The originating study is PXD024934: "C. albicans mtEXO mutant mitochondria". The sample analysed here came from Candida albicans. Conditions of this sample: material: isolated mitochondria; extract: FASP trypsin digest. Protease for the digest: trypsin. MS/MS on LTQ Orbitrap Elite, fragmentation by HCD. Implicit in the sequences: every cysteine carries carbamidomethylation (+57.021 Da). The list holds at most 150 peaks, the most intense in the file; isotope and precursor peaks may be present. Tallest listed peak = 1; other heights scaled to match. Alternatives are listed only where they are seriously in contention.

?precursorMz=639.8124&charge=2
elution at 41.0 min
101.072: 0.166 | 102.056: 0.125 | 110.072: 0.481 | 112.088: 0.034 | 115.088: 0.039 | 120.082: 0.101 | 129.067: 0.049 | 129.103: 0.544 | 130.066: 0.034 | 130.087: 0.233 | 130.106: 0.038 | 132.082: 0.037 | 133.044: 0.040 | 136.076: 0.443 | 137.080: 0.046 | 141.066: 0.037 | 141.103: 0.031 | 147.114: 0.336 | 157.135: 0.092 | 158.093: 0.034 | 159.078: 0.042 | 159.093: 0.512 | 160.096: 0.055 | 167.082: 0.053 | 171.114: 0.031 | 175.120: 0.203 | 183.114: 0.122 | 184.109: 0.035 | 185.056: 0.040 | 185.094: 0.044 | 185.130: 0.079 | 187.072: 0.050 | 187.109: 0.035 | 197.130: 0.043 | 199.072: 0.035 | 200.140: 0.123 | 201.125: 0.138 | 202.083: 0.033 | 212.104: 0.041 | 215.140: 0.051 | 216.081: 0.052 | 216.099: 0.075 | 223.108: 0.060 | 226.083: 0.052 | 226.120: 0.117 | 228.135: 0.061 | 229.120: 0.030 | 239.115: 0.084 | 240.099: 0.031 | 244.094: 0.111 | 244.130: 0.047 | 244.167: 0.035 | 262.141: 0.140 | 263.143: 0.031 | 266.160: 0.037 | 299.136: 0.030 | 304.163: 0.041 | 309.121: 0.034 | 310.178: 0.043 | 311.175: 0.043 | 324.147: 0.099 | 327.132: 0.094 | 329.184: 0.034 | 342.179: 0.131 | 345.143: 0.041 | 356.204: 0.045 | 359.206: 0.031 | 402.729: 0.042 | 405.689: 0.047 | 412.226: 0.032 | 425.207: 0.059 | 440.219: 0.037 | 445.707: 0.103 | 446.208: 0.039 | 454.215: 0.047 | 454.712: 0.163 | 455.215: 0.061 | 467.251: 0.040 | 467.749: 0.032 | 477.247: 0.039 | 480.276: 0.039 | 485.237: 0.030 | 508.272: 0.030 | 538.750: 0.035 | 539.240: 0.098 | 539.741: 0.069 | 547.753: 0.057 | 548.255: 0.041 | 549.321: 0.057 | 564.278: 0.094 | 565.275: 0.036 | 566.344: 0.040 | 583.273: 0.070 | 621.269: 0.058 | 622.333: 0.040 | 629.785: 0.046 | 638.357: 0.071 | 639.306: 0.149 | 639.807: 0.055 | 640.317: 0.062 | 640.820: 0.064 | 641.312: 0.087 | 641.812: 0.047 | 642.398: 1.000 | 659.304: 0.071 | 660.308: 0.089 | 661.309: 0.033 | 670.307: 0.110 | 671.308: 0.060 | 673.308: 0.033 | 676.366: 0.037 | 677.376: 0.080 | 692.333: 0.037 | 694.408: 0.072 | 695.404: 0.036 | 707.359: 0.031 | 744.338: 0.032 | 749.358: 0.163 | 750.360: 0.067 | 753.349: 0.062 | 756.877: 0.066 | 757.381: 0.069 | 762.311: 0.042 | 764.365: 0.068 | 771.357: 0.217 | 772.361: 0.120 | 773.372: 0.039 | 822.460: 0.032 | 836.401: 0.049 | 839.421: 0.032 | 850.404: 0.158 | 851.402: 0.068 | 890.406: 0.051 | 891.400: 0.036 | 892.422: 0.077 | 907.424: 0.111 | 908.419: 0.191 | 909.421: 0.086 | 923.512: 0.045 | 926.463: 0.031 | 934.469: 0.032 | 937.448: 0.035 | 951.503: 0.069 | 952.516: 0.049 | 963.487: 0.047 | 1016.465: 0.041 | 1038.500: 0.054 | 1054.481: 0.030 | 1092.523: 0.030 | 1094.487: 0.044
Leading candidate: LAWHTSGTYDK 0.99
Mods: none | Formula: C58H83N15O18 | Calculated monoisotopic mass: 1277.6041 Da | Share of listed intensity explained: 39% | Bond coverage: 8 of 10 | Source protein: Cytochrome c peroxidase, mitochondrial (CCP1, Q5AEN1) | Protein's organism: Candida albicans | Neutral mass: 1277.610 Da | Residues whose order the peaks leave open: L1-A2, G7-T8
Annotated peaks:
147.114: y1
262.141: y2
425.207: y3
583.273: y5
670.307: y6
771.357: y7
908.419: y8
454.712: y8^2+
1094.487: y9
547.753: y9^2+
185.130: b2
508.272: b4
129.103: y1-H2O
130.087: y1-NH3
244.130: y2-H2O
753.349: y7-H2O
890.406: y8-H2O
445.707: y8-H2O^2+
538.750: y9-H2O^2+
539.240: y9-NH3^2+
157.135: a2
480.276: a4
110.072: immonium H
136.076: immonium Y
159.093: immonium W
130.106: y1-H2O 13C
137.080: immonium Y 13C
160.096: immonium W 13C
263.143: y2 13C
446.208: y8-H2O^2+ 13C
455.215: y8^2+ 13C
539.741: y9-NH3^2+ 13C
548.255: y9^2+ 13C
671.308: y6 13C
772.361: y7 13C
909.421: y8 13C